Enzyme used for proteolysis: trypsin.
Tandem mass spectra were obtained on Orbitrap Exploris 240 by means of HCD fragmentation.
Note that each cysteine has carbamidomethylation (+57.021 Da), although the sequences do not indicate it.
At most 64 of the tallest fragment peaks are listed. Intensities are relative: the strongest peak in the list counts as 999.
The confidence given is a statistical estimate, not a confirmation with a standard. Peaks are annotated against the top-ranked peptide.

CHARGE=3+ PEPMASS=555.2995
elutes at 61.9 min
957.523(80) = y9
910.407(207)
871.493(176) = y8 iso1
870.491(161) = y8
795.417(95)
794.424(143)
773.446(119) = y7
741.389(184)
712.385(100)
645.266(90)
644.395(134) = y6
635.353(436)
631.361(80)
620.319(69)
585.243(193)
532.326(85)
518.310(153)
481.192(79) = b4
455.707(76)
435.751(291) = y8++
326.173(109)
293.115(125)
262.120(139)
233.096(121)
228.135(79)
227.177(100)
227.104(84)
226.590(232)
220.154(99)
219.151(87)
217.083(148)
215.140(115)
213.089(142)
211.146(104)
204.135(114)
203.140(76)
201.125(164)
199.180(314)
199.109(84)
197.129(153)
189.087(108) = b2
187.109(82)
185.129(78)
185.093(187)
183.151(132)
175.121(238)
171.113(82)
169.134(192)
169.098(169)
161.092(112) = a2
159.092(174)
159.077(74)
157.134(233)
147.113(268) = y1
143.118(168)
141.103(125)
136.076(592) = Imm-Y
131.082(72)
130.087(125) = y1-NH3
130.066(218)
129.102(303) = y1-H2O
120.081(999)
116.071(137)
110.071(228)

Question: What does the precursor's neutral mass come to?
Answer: 1662.877 Da, where the mass equals 3 times (m/z − 1.00728).

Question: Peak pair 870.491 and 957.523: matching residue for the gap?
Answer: The gap equals 87.032 and corresponds to serine (S), which has a residue mass of 87.032.

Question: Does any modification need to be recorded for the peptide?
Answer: None to report.

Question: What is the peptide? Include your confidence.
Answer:
1) STYEILSPEDIGIVK | firm